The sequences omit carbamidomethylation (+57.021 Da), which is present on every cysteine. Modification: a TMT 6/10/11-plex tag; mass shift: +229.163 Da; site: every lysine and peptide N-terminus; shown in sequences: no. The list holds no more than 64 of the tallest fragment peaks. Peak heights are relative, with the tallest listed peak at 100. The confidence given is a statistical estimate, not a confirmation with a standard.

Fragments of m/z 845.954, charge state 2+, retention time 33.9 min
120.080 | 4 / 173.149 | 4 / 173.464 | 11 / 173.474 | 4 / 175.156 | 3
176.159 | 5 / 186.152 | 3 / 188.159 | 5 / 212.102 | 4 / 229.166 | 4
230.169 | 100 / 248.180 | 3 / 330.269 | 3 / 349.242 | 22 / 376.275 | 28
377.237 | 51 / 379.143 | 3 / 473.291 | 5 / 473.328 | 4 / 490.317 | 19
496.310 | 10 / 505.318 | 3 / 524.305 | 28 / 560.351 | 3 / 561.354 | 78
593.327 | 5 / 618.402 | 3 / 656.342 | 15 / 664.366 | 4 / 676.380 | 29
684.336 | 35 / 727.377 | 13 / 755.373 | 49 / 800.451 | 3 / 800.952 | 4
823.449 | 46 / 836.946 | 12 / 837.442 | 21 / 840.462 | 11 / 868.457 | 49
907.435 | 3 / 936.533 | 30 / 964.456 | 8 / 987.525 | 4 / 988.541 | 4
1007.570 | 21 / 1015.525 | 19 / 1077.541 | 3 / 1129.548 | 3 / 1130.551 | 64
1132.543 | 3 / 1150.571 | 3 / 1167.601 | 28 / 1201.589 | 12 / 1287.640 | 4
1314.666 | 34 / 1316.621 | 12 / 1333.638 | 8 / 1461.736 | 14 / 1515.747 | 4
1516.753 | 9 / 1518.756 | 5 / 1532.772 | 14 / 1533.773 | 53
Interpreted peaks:
230.17 → tag ion
561.35 → y3
1130.55 → b7
377.24 → b1
868.46 → b5
755.37 → b4
823.45 → y5
684.34 → b3
1314.67 → y9
936.53 → y6
676.38 → y4
376.28 → y1
524.31 → b2
1167.60 → y8
349.24 → a1
837.44 → parent-NH3++
1007.57 → y7
490.32 → y2
1015.53 → b6
656.34 → a3
727.38 → a4
836.95 → parent-H2O++
1201.59 → b8
840.46 → a5
496.31 → a2
473.29 → y2-NH3
987.53 → a6
120.08 → immonium F
379.14 → internal FCA
1150.57 → y8-NH3
Candidate: FFCALFDANK (confidence 99%)
Chemical formula: C74[13C]8H121N15[15N]2O19S
Monoisotopic mass: 1689.8954 Da
Share of listed intensity explained: 79%
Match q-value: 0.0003
Species: Chaetomium thermophilum
Observed mass: 1689.893 Da
Order taken from the database: none

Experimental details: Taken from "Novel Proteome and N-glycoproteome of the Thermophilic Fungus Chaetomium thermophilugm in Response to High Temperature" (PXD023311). Organism(s): Thermochaetoides thermophila. The sample: strain: CGMCC 3.17990; material: mycelium; medium: CCM medium; time: 3 days growth; temperature: 30, 50 and 55 °C mixed in one TMT set; fraction: 7. The sample was digested using trypsin. Instrument: Q Exactive Plus; fragmentation: HCD.